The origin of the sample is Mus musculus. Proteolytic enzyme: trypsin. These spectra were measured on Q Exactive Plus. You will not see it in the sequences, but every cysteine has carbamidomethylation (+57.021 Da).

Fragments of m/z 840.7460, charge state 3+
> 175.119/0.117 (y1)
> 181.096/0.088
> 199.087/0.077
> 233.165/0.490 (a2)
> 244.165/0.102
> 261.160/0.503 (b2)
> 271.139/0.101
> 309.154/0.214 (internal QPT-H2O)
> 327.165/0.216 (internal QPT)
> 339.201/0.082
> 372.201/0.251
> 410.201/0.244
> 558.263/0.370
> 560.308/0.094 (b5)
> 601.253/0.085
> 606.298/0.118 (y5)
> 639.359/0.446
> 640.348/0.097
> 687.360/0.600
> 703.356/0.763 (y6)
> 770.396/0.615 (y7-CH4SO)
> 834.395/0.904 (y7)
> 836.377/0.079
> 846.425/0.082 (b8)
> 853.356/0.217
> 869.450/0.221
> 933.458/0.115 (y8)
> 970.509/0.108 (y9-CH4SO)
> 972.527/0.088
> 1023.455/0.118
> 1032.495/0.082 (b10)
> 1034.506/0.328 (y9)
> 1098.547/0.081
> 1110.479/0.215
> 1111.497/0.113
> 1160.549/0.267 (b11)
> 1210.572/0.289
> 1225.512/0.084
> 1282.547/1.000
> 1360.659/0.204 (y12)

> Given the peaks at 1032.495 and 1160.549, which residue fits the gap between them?
A gap of 128.054 fits glutamine (Q), residue mass 128.059.

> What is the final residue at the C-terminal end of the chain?
Arginine, R.

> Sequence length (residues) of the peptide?
A total of 23 residues.

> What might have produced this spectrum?
FIIGESQAGEQPTQTVMPGQVM[Oxidation]R (0.90); alternatively FIIGESQAGEQPTQTVM[Oxidation]PGQVMR (0.10)
Same sequence; the site is what is uncertain.

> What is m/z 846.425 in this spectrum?
mz=846.425; ion=b8; description=the first 8 residues (FIIGESQA), charge 1+

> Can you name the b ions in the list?
b2, b5, b8, b10 and b11.

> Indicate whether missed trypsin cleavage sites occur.
Missed cleavages: none.